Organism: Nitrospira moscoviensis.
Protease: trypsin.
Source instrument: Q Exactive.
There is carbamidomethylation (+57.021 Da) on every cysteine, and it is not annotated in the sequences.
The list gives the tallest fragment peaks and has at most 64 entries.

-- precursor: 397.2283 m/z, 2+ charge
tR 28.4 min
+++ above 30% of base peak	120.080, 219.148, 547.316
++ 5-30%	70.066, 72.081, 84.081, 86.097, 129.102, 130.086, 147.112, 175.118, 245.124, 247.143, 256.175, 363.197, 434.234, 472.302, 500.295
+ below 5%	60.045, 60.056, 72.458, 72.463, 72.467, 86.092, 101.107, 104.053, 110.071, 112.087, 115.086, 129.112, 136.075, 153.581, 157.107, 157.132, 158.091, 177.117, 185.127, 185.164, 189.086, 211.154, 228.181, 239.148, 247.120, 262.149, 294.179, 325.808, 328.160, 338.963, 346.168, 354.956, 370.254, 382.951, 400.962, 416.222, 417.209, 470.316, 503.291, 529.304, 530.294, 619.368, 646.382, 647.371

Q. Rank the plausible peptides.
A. FVLATSR
Confidence: highly likely

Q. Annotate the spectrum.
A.
imm. F	120.08
a2	219.15
y5	547.32
imm. V	72.08
imm. L/I	86.10
y4	434.23
b2	247.14
y1	175.12
y3	363.20
y2-NH3	245.12
internal-LA-CO	157.13
internal-LA	185.13
y3-NH3	346.17
imm. R-NH3	112.09
y6	646.38
y4-H2O	416.22
y2	262.15
y5-H2O	529.30
y1-NH3	158.09
y1-H2O	157.11
y5-NH3	530.29
y4-NH3	417.21
internal-TS	189.09
imm. R	129.11
imm. S	60.05

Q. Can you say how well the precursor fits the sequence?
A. Expected m/z 397.2320; deviation -9.2 ppm.

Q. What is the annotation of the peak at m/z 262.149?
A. That peak, m/z 262.149, is y2: the last 2 residues (SR), charge 1+.